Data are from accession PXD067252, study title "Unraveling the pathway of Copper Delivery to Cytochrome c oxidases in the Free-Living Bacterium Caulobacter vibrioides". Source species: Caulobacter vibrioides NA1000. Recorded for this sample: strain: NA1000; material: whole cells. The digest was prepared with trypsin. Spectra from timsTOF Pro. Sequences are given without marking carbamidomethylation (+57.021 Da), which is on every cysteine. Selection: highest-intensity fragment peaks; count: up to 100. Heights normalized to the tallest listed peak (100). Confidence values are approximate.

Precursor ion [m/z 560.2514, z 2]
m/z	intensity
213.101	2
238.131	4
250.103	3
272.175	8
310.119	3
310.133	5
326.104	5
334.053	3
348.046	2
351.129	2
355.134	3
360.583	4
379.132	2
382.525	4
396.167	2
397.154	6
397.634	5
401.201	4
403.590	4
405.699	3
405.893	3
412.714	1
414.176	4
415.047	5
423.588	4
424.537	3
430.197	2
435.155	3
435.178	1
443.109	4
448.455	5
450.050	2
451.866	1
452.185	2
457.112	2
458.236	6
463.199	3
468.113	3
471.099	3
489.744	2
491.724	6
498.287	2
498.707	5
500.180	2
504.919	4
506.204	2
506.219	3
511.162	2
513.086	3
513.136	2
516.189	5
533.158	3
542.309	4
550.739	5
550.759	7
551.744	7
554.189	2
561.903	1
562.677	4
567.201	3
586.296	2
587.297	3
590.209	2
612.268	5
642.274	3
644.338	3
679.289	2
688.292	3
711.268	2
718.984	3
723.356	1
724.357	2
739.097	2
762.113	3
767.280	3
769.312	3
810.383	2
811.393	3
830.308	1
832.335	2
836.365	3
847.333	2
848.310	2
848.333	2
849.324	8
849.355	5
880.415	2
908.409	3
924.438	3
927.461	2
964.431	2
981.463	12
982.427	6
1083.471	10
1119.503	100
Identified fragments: 272.175 y2 +PR; 982.427 y7; 491.724 y7^2+; 848.333 b6; 964.431 y7-H2O; 551.744 prec-NH3^2+; 1119.503 prec
Sequences that fit:
  HDERYM[+15.9949]PR	likely
Probably co-isolated: HGNSHQGEPR, 2+, precursor 559.75. Ions: 458.236 y4; 586.296 y5; 723.356 y6; 810.383 y7